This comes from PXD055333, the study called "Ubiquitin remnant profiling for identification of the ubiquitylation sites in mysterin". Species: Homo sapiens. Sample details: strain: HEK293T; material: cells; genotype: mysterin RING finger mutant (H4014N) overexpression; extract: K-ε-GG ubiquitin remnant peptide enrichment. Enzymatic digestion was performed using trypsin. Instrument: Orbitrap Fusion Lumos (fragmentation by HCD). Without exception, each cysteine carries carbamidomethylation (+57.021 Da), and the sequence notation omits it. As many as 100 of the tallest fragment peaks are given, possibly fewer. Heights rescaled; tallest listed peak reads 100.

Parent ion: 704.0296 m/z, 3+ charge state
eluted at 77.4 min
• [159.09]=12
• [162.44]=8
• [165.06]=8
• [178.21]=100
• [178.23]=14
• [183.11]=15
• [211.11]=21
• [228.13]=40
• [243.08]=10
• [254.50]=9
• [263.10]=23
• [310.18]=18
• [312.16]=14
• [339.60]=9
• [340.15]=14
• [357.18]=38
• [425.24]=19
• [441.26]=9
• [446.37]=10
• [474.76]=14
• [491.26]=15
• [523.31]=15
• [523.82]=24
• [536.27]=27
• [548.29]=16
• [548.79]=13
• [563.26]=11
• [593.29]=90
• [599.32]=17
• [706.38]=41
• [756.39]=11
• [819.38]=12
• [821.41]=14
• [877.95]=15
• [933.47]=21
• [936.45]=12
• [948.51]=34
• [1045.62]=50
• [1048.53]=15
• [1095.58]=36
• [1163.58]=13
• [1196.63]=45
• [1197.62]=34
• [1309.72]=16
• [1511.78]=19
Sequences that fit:
#1 LNELESDLTFK(gg)IGPEYK [99%]
Modifications: a diglycine remnant of ubiquitin on K11
Elemental formula: C95H148N22O32
Explained intensity: 51%
Bond coverage: 11 of 16
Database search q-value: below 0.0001
From protein: Pyridoxal-dependent decarboxylase domain-containing protein 1 (PDXDC1, Q6P996)
Measured neutral mass: 2109.067 Da
Residues whose order the peaks leave open: L1-N2, L4-E5, S6-D7, P14-E15, Y16-K17
Fragment ions:
m/z 211.11: b2-NH3
m/z 228.13: b2
m/z 310.18: y2
m/z 340.15: b3-NH3
m/z 357.18: b3
m/z 474.76: y7(2+)
m/z 491.26: TFK(gg) internal
m/z 536.27: y4
m/z 548.29: y8(2+)
m/z 593.29: y5
m/z 706.38: y6
m/z 756.39: y12(2+)
m/z 933.47: y15-NH3(2+)
m/z 948.51: y7
m/z 1095.58: y8
m/z 1196.63: y9
m/z 1309.72: y10
m/z 1511.78: y12